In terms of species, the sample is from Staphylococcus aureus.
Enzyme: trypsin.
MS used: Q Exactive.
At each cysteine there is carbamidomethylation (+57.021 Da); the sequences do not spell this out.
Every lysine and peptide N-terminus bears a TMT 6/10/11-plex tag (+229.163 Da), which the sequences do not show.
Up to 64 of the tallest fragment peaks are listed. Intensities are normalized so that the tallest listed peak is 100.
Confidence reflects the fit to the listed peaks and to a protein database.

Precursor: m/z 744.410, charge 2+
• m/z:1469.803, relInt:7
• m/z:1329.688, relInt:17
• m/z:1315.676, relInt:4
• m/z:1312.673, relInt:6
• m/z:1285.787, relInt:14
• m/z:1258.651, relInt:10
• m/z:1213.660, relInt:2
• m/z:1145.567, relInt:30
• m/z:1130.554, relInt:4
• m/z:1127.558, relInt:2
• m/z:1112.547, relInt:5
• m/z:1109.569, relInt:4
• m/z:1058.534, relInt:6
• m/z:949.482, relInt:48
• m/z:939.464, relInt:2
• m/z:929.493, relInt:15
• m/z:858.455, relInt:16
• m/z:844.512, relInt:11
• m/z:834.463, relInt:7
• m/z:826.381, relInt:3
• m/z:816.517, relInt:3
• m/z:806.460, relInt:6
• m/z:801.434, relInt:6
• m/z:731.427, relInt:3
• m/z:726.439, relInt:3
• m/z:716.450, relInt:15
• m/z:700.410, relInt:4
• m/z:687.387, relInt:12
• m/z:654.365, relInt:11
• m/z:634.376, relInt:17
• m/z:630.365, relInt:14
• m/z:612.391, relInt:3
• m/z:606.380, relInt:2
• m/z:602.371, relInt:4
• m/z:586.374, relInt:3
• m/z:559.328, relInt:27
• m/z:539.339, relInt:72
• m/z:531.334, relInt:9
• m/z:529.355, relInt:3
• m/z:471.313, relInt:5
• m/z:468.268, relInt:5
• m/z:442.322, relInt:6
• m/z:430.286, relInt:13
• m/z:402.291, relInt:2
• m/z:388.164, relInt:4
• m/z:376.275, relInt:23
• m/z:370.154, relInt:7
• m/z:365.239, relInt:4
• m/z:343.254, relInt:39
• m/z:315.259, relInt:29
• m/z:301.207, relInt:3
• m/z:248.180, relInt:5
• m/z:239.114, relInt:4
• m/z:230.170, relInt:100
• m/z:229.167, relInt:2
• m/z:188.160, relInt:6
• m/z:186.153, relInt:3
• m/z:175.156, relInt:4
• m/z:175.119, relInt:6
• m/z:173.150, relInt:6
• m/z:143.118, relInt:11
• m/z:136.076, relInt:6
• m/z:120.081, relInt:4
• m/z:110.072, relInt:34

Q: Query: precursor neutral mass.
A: 1486.805 Da. Working: subtract the proton mass 1.00728 from the m/z, then multiply by 2.

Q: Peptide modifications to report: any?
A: No modifications to list.

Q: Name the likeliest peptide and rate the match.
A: ISEAGFDYK [0.99]

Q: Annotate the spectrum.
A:
whole tag	230.170
y2	539.339
b7	949.482
b1	343.254
y8	1145.567
a1	315.259
b3	559.328
y1	376.275
y5	858.455
y6	929.493
b4	630.365
b2	430.286
b5	687.387
y3	654.365
a3	531.334
b6	834.463
immonium Y	136.076
y4	801.434
y7	1058.534
a6	806.460
b8	1112.547
a4	602.371
immonium F	120.081
a2	402.291
y8-H2O	1127.558

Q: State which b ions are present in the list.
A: b1, b2, b3, b4, b5, b6, b7 and b8.

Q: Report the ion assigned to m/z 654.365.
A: m/z 654.365: y3, the last 3 residues (DYK), charge 1+.

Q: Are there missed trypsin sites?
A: Missed cleavages: none.